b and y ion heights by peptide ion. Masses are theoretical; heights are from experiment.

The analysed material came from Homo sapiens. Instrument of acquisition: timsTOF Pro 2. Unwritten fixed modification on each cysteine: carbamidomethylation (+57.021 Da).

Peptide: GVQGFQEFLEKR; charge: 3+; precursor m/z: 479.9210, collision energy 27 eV
<pre>
346.7081 / 41.6 "y_5++";
432.2565 / 57.5 "y_3";
475.2587 / 57.5 "y_7++";
545.3406 / 32.3 "y_4";
577.3036 / 27.9 "y_9++";
632.3220 / 100.0 "b_11++";
641.3329 / 35.8 "y_10++";
692.4090 / 36.7 "y_5";
821.4516 / 19.9 "y_6";
949.5101 / 21.7 "y_7";
1096.5786 / 42.0 "y_8";
1153.6000 / 17.7 "y_9"
</pre>

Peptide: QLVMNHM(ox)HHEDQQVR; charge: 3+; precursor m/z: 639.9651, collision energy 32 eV
<pre>
341.2183 / 32.3 "b_3";
456.2201 / 49.1 "y_7++";
524.7496 / 42.7 "y_8++";
530.3045 / 32.3 "y_4";
598.2673 / 29.1 "y_9++";
645.3315 / 21.4 "y_5";
666.7968 / 53.2 "y_10++";
723.8182 / 33.6 "y_11++";
758.8246 / 29.1 "b_12++";
774.3741 / 15.5 "y_6";
789.3384 / 35.0 "y_12++";
822.8539 / 10.5 "b_13++";
838.8726 / 100.0 "y_13++";
895.4147 / 36.4 "y_14++";
911.4330 / 10.9 "y_7";
1007.4550 / 10.9 "b_8";
1048.4918 / 21.4 "y_8"
</pre>

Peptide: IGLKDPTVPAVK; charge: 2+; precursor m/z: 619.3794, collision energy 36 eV
<pre>
414.2711 / 100.0 "y_4";
527.3188 / 79.2 "b_5";
624.3715 / 46.1 "b_6";
711.4399 / 82.6 "y_7";
725.4192 / 58.3 "b_7";
824.4876 / 60.0 "b_8";
826.4669 / 80.0 "y_8";
954.5619 / 26.1 "y_9";
992.5775 / 55.7 "b_10";
1067.6459 / 42.6 "y_10"
</pre>

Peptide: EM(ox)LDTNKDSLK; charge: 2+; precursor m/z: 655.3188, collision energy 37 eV
<pre>
277.0853 / 48.8 "b_2";
347.2289 / 29.9 "y_3";
390.1693 / 100.0 "b_3";
462.2558 / 35.1 "y_4";
505.1963 / 33.2 "b_4";
590.3508 / 13.7 "y_5";
704.3937 / 26.1 "y_6";
805.4414 / 64.5 "y_7";
848.3818 / 22.8 "b_7";
920.4683 / 55.5 "y_8";
963.4088 / 40.7 "b_8";
1033.5524 / 83.4 "y_9";
1163.5249 / 28.4 "b_10"
</pre>

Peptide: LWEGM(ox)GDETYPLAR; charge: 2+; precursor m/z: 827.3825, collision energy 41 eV
<pre>
300.1707 / 31.2 "b_2";
359.2401 / 25.5 "y_3";
429.2133 / 23.7 "b_3";
456.2929 / 28.7 "y_4";
619.3562 / 14.6 "y_5";
720.4039 / 100.0 "y_6";
849.4465 / 12.2 "y_7";
934.3611 / 12.8 "b_8";
964.4734 / 16.8 "y_8";
1021.4949 / 27.1 "y_9";
1035.4088 / 17.8 "b_9";
1168.5303 / 9.3 "y_10";
1198.4722 / 18.7 "b_10";
1225.5518 / 19.3 "y_11";
1354.5944 / 12.2 "y_12"
</pre>

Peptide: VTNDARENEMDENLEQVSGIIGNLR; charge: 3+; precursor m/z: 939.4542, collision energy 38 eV
<pre>
459.2674 / 92.0 "y_4";
501.2303 / 27.8 "b_5";
572.3515 / 67.5 "y_5";
742.4570 / 81.0 "y_7";
816.3519 / 62.7 "b_14++";
829.4890 / 100.0 "y_8";
880.8732 / 51.6 "b_15++";
928.5574 / 34.1 "y_9";
944.9025 / 31.7 "b_16++";
994.4367 / 53.2 "b_17++";
1056.6160 / 31.7 "y_10";
1179.5475 / 7.1 "b_21++";
1185.6586 / 54.8 "y_11";
1404.5696 / 9.5 "b_12"
</pre>

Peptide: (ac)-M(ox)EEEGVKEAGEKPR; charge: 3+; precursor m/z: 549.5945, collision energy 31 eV
<pre>
329.1876 / 86.8 "y_6++";
393.7089 / 86.8 "y_7++";
535.8013 / 81.6 "y_10++";
586.3307 / 64.7 "y_5";
600.3226 / 49.3 "y_11++";
634.2025 / 20.6 "b_5";
657.3679 / 86.0 "y_6";
664.8439 / 6.6 "y_12++";
729.3652 / 100.0 "y_13++";
786.4105 / 81.6 "y_7";
914.5054 / 47.8 "y_8";
1070.5953 / 15.4 "y_10";
1199.6378 / 40.4 "y_11"
</pre>

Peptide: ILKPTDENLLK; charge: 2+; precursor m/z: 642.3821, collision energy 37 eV
<pre>
452.3231 / 34.8 "b_4";
487.3239 / 33.7 "y_4";
616.3665 / 38.1 "y_5";
731.3934 / 28.2 "y_6";
797.4404 / 28.2 "b_7";
832.4411 / 33.7 "y_7";
911.4833 / 5.0 "b_8";
929.4938 / 100.0 "y_8";
1024.5674 / 27.1 "b_9";
1057.5887 / 7.2 "y_9"
</pre>